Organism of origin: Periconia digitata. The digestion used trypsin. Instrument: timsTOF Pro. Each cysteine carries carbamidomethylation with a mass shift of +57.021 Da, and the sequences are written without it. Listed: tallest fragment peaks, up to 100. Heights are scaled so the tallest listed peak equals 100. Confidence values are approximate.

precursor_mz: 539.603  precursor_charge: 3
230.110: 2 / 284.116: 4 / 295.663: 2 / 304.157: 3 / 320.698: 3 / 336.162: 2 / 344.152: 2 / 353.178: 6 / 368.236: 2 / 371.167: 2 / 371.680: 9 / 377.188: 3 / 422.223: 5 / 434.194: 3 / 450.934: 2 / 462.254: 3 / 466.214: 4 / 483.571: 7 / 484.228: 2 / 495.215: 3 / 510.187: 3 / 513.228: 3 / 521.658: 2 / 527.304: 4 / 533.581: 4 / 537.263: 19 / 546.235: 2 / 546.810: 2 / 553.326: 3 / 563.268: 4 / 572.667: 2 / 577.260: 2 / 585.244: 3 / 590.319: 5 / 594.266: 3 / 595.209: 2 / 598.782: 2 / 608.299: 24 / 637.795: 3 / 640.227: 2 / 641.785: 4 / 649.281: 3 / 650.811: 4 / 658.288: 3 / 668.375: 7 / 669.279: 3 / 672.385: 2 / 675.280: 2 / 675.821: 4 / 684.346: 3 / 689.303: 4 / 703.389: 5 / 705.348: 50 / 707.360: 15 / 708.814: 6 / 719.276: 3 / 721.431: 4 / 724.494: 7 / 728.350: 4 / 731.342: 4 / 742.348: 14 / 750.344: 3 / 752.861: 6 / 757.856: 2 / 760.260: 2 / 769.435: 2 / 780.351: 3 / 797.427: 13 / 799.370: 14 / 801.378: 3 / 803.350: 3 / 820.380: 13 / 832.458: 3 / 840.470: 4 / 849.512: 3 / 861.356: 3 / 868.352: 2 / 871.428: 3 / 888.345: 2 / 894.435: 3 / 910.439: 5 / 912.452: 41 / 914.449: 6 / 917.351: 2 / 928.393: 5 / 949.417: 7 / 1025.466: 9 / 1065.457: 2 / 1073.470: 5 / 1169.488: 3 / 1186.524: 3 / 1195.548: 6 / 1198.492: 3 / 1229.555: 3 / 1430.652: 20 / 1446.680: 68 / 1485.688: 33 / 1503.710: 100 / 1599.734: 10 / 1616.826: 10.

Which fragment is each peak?
353.178 is y6++; 466.214 is y8-H2O++; 537.263 is y4; 608.299 is y5; 668.375 is b6; 705.348 is y6; 742.348 is int PRPFED; 797.427 is b7; 803.350 is y7-NH3; 820.380 is y7; 894.435 is b8-H2O; 912.452 is b8; 949.417 is y8; 1195.548 is b11; 1446.680 is y12; 1485.688 is y13-H2O; 1503.710 is y13

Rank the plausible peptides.
LGPRPFEDPADFQK
Assignment confidence: high

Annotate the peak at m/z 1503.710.
m/z 1503.710 is identified as y13, representing the last 13 residues (GPRPFEDPADFQK), charge 1+.

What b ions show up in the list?
b6, b7, b8 and b11.

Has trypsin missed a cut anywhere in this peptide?
No missed sites.

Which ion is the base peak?
m/z 1503.710 corresponds to y13, i.e. the last 13 residues (GPRPFEDPADFQK), charge 1+.